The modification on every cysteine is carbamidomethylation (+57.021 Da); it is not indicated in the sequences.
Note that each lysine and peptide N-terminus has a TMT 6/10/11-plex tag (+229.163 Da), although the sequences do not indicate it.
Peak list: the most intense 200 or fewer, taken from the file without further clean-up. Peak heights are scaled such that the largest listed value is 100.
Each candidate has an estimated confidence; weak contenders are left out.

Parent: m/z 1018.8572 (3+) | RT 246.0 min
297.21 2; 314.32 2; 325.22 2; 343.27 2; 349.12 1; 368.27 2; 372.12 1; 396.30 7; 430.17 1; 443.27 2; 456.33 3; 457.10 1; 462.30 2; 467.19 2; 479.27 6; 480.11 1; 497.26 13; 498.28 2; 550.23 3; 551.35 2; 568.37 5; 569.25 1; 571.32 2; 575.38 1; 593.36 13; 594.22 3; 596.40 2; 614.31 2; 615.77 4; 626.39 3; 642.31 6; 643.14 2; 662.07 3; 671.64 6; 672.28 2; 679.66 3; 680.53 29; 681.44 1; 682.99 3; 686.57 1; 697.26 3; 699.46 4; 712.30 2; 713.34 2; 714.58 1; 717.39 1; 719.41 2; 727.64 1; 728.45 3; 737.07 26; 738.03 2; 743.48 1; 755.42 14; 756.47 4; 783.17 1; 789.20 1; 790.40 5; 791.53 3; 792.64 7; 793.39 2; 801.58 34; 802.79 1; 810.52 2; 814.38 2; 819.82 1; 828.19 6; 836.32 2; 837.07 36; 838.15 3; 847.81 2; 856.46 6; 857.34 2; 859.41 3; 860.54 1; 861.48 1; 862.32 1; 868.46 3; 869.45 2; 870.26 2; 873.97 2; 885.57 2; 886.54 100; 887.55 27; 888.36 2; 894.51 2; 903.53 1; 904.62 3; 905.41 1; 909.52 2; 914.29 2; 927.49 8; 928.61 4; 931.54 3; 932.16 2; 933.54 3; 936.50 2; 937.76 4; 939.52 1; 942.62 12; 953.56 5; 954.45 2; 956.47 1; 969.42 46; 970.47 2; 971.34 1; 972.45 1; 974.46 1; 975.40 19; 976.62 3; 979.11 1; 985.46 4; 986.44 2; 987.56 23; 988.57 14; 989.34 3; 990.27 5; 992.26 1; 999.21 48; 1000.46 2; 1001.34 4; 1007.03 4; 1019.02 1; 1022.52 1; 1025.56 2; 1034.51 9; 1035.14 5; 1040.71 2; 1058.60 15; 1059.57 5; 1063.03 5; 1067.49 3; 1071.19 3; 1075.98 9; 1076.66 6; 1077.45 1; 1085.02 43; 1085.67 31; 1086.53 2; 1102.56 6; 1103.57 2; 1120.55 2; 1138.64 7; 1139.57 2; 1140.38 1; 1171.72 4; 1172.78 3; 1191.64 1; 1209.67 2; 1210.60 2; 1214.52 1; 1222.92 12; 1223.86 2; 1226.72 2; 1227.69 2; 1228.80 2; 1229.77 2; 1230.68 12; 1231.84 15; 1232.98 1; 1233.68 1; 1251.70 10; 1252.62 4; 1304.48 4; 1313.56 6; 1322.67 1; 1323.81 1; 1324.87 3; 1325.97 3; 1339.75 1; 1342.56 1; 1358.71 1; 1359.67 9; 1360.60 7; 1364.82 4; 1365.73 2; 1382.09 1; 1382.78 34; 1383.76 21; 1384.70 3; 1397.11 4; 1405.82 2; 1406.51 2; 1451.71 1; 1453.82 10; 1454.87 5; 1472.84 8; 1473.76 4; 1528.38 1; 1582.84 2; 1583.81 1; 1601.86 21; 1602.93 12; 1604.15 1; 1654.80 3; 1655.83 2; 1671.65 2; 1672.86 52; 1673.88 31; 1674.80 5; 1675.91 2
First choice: LLDQCENQELEAPGGIATPPVYGQLL, 99%
Mods: only the fixed ones
Calculated mass: 3053.5582 Da
Precursor error: -2.8 ppm
Bond coverage: 15 of 25
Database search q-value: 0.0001
Precursor neutral mass: 3053.550 Da
Residues whose order the peaks leave open: L1-L2, E6-N7, P13-G15, P19-V21, Y22-L26
Peaks accounted for: 886.54: y8+, 1672.86: b12+, 999.21: b16++, 1085.02: b18++, 837.07: b12++, 1382.78: y14+, 801.58: b11++, 1673.88: b12+ 13C, 680.53: b9++, 887.55: y8+ 13C, 737.07: b10++, 987.56: y9+, 1383.76: y14+ 13C, 1601.86: b11+, 1058.60: y10+, 1231.84: b21++, 593.36: y5+, 1222.92: b21-H2O++, 1602.93: b11+ 13C, 942.62: b15++, 1230.68: b8+, 1453.82: y15+, 1034.51: b17++, 1359.67: b9+, 1075.98: b18-H2O++, 1472.84: b10+, 1360.60: b9+ 13C, 1102.56: b7+, 1059.57: y10+ 13C, 1454.87: y15+ 13C, 1473.76: b10+ 13C, 699.46: b4+, 1171.72: y11+, 1364.82: y14-H2O+, 1172.78: y11+ 13C, 859.41: b5+, 456.33: b2+, 594.22: y5+ 13C, 1654.80: b12-H2O+, 571.32: b3+, 1103.57: b7+ 13C, 860.54: b5+ 13C

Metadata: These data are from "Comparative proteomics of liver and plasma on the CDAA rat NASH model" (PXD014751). Material from Rattus norvegicus was analysed. Recorded for this sample: strain: Han Wistar (RjHan:WI); time: 12 weeks on diet; diet: CDAA and CSAA animals mixed in one TMT plex. Proteins were proteolysed with trypsin. Setup: Orbitrap Fusion Lumos, CID. Low-resolution MS/MS; allow 0.5 m/z on fragment masses.